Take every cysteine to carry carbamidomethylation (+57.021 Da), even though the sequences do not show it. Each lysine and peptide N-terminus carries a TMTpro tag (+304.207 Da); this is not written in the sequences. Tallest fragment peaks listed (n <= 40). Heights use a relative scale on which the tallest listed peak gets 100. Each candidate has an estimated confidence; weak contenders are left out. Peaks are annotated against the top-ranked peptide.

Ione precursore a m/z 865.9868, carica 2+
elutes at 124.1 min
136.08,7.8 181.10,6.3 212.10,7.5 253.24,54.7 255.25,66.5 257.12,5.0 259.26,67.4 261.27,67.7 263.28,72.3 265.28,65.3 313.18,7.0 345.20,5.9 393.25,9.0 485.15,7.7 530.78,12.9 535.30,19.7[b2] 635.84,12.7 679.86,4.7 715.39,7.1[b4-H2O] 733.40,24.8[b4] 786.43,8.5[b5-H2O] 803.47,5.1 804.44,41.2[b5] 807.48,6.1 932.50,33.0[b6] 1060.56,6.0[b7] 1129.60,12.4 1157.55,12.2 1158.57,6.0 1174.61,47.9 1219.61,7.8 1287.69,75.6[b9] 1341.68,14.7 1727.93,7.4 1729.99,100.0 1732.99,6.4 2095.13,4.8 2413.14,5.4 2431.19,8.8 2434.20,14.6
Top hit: TEPTAQQNLALQL - 99%
Elemental formula: C69[13C]7H128N18[15N]2O25
Monoisotopic mass: 1729.9535 Da
Error: +3.2 ppm
Backbone bonds with an ion: 6 of 12
Neutral mass: 1729.959 Da
Specificity: one end was not made by the enzyme

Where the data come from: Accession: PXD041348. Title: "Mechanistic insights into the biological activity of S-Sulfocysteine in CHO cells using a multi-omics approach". The sample was sourced from Cricetulus griseus. Sample details: run type: fraction series; strain: CHO-K1 GS; material: cells; extract: tryptic peptides, high pH reversed-phase fraction; fraction: fraction 2. The proteins were cleaved with trypsin. Data acquired on timsTOF Pro.